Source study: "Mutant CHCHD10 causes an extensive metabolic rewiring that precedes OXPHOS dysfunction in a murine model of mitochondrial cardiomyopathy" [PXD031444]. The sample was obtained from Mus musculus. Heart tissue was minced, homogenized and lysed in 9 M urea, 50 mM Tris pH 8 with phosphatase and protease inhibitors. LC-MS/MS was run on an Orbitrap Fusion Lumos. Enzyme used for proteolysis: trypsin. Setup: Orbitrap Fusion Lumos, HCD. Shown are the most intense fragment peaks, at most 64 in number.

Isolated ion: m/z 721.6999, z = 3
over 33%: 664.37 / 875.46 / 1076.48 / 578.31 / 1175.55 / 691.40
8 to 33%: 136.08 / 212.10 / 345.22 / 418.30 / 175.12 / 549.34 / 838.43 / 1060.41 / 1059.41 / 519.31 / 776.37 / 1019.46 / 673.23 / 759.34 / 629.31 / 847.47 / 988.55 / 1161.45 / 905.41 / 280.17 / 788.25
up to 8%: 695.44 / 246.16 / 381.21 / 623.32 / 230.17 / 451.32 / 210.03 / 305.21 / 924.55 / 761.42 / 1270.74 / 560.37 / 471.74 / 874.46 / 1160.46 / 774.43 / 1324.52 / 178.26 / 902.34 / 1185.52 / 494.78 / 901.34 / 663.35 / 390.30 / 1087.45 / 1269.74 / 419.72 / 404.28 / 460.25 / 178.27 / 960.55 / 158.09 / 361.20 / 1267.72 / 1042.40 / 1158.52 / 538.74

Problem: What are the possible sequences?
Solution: (+304.21)-IMDPNIVGNEH(+15.99)YDVAR [fairly high, 90%]

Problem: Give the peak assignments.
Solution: immonium Y = 136.08, y_1-NH3 = 158.09, y_1 = 175.12, int(PN) = 212.10, y_2 = 246.16, tag ion = 305.21, y_3 = 345.22, a_1 = 390.30, b_1 = 418.30, y_4 = 460.25, y_9^2 = 538.74, b_2 = 549.34, y_5 = 623.32, b_3 = 664.37, y_6-NH3 = 759.34, b_4 = 761.42, y_6 = 776.37, a_5 = 847.47, b_5 = 875.46, y_7 = 905.41, a_6 = 960.55, b_6 = 988.55, y_8 = 1019.46, y_9 = 1076.48, y_10-NH3 = 1158.52, y_10 = 1175.55

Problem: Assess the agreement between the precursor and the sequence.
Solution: That is an error of +1.3 ppm, since the calculated m/z is 721.6990.

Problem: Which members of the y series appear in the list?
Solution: y1, y2, y3, y4, y5, y6, y7, y8, y9 and y10.

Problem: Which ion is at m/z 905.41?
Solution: Identity of m/z 905.41: y_7 - the last 7 residues (EHYDVAR), charge 1+.

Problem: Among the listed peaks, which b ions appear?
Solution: b1, b2, b3, b4, b5 and b6.